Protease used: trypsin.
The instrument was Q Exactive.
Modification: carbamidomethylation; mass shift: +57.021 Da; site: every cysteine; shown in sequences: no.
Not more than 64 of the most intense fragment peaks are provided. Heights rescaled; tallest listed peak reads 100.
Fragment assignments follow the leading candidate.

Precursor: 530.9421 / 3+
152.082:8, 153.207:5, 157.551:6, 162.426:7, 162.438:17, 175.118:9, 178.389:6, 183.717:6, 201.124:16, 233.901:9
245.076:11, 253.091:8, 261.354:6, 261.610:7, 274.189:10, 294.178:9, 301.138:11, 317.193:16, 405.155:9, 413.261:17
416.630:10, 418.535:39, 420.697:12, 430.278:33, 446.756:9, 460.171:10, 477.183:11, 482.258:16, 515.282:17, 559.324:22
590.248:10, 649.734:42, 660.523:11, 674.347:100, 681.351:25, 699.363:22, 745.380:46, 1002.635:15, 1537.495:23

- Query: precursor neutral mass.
  The neutral mass is 1589.804 Da, from (m/z − 1.00728) × 3.

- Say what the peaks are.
  y1 +R (175.118) | y3 +AA (317.193) | y4 +L (430.278) | y5 +E (559.324) | y6 +D (674.347) | y7 +A (745.380) | b5 (515.282) | b7 +PS (699.363) | b7-H2O (681.351) | int. DE (245.076)

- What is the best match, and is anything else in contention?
  KDTGLPSFADELAAR
P(correct): 99%
Could also be: none close

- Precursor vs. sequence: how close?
  -0.3 ppm, based on a calculated m/z of 530.9423.

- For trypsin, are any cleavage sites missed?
  missed=1; after K1.

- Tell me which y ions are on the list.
  y1, y3, y4, y5, y6 and y7.